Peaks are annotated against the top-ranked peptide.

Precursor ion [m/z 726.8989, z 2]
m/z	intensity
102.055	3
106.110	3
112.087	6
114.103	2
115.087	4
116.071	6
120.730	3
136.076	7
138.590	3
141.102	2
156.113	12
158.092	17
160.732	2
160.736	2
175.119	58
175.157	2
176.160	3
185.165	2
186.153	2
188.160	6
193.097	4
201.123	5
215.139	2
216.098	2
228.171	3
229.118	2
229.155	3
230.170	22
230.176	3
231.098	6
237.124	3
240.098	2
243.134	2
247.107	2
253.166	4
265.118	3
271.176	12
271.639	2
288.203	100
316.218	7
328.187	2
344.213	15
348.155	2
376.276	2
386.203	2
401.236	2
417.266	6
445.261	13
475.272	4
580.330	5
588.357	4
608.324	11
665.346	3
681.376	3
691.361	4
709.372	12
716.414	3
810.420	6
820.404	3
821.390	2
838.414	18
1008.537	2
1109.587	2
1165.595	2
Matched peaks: 175.119: y1, 288.203: y2, 1008.537: y8, 1109.587: y9, 344.213: b1, 445.261: b2, 608.324: b3, 709.372: b4, 838.414: b5, 1165.595: b8, 158.092: y1-NH3, 271.176: y2-NH3, 386.203: y3-NH3, 691.361: b4-H2O, 820.404: b5-H2O, 821.390: b5-NH3, 316.218: a1, 417.266: a2, 580.330: a3, 681.376: a4, 810.420: a5, 201.123: int(DL-CO), 215.139: int(EI-CO), 229.118: int(DL), 231.098: int(TE), 237.124: int(TY-CO), 243.134: int(EI), 247.107: int(TY-H2O), 265.118: int(TY), 328.187: int(IVD), 102.055: imm. E, 112.087: imm. R-NH3, 136.076: imm. Y, 230.170: cleaved tag
Best match: [TMT6plex]-NTYTEIVDLR [99%]
PTMs: a TMT 6/10/11-plex tag on the N-terminus | Chemical formula: C61[13C]4H106N15[15N]O21 | Calculated mass: 1451.7823 Da | Source protein: LD12377p (CG5253, Q9VCX7) | Measured neutral mass: 1451.783 Da | Order not shown by the fragments: I6-D8

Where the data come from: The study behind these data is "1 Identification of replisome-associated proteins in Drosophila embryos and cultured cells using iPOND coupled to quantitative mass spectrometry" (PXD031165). The material is from Drosophila melanogaster. Recorded for this sample: material: whole embryos; time: 3-5 h after egg laying (post-MZT); extract: iPOND streptavidin pull-down of EdU-labelled nascent chromatin; multiplexed conditions: EdU pulse and thymidine chase replicates. The proteins were cleaved with trypsin. Fragmentation used: HCD.